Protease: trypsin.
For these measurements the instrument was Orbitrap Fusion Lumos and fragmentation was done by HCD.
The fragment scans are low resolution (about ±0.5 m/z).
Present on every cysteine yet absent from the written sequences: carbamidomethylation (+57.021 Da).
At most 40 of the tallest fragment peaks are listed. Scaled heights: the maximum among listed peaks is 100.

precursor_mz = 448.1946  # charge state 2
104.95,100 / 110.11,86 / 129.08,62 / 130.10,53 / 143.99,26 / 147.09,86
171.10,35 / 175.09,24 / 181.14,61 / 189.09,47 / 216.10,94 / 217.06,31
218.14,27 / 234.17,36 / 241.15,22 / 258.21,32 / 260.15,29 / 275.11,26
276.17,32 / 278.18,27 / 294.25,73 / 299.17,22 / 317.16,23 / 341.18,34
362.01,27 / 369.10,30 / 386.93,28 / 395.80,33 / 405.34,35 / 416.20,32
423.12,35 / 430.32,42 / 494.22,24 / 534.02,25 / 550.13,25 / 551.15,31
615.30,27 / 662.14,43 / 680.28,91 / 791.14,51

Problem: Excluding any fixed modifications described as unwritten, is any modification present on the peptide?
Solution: Yes, it has oxidation on M6.

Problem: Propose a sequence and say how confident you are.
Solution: QSEEQM[+15.9949]K
Confidence: 0.90
Close rivals: SQEEQM[+15.9949]K [0.05]
These differ by one swap of neighbours.

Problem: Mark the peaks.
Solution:
y1-H2O 129.08
y1 147.09
b2 216.10
y2-H2O or y4++ 276.17
y2 294.25
a3 317.16
y4 551.15
y5 680.28

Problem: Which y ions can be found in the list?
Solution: y1, y2, y4 and y5.

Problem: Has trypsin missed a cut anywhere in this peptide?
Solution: Missed sites: 0.

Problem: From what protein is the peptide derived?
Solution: Probable ATP-dependent RNA helicase DDX20 (DDX20, Q9UHI6, Homo sapiens), residues 541 to 547.

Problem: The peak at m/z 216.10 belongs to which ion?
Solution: That peak, m/z 216.10, is b2: the first 2 residues (QS), charge 1+.